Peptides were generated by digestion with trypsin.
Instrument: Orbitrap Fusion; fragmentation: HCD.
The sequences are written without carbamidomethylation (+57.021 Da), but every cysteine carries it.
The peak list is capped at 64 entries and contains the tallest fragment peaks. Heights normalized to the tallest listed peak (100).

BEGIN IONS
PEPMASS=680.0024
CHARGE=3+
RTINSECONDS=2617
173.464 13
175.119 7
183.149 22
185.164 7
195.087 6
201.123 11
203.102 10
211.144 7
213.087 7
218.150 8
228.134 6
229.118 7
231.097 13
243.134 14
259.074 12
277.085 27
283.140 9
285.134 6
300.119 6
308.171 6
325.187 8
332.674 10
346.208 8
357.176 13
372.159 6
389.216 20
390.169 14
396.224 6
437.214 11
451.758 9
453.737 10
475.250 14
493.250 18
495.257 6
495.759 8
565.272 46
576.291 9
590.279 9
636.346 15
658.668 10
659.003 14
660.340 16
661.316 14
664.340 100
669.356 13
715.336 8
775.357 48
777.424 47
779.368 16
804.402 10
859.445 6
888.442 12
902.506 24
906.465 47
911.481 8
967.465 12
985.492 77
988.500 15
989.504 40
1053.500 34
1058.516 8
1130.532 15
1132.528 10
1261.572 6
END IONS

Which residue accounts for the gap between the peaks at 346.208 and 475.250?
Spacing 129.042 -> glutamate (E), residue mass 129.043.

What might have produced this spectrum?
HGLEQVIEM[Oxidation]PLNADEQAK [0.99]

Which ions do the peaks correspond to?
183.149 → int(PL-CO)
195.087 → b2
201.123 → y2-NH3
211.144 → int(PL)
218.150 → y2
228.134 → int(QV)
243.134 → int(LE)
259.074 → int(EM[Oxidation]-H2O)
277.085 → int(EM[Oxidation])
283.140 → b5++
308.171 → b3
325.187 → int(PLN)
332.674 → b6++
346.208 → y3
357.176 → int(EQV)
372.159 → int(IEM[Oxidation]-H2O)
389.216 → b7++
390.169 → int(IEM[Oxidation])
396.224 → int(PLNA)
437.214 → b4
453.737 → b8++
475.250 → y4
493.250 → y9++
565.272 → b5
590.279 → y5
636.346 → a6
658.668 → prec-CH4SO+++
659.003 → prec-CH4SO+++ 13C
661.316 → y6
664.340 → b6
775.357 → y7
777.424 → b7
888.442 → y8
906.465 → b8
985.492 → y9
989.504 → b9-CH4SO
1053.500 → b9
1132.528 → y10
1261.572 → y11

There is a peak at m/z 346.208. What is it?
m/z 346.208 is y3: the last 3 residues (QAK), charge 1+.

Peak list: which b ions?
b2, b3, b4, b5, b6, b7, b8 and b9.

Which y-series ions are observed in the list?
y2, y3, y4, y5, y6, y7, y8, y9, y10 and y11.

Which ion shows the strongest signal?
m/z 664.340: b6, the first 6 residues (HGLEQV), charge 1+.